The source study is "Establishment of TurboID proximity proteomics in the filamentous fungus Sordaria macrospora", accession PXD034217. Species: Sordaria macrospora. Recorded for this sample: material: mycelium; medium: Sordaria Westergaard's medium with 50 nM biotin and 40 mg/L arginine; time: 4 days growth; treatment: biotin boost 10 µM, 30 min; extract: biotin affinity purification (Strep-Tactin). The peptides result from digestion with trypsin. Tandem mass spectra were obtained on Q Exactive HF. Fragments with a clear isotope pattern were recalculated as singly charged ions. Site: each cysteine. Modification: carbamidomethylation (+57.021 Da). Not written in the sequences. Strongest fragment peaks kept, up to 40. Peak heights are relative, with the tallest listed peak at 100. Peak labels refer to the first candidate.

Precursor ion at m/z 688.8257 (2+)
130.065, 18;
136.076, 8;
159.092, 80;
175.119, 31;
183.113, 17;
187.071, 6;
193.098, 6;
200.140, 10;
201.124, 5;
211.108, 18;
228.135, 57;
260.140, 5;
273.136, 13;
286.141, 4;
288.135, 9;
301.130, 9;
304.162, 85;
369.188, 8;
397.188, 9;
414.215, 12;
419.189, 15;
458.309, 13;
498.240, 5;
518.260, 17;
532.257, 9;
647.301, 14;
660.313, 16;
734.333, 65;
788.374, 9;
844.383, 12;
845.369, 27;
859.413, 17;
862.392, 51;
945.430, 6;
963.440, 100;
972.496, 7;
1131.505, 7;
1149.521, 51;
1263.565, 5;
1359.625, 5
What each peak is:
175.119: y1 +R
304.162: y2 +E
419.189: y3 +D
518.260: y4 +V
647.301: y5 +E
734.333: y6 +S
862.392: y7 +Q
963.440: y8 +T
1149.521: y9 +W
1263.565: y10 +N
228.135: b2 +LN
414.215: b3 +W
844.383: y7-H2O
845.369: y7-NH3
945.430: y8-H2O
1131.505: y9-H2O
211.108: b2-NH3
397.188: b3-NH3
498.240: b4-NH3
200.140: a2
260.140: WT-CO internal
273.136: NW-CO internal
288.135: WT internal
301.130: NW internal
159.092: imm(W)
Interpretation: LNWTQSEVDER (near certain, 99%)
Theoretical neutral mass: 1375.6368 Da
Mass error: +0.0 ppm
Intensity explained: 83%
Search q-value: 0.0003
Protein: Glutamate dehydrogenase (SMACR_07546, A0A8S9A0U9)
Organism: Sordaria macrospora
Neutral mass: 1375.637 Da
Residues whose order the peaks leave open: none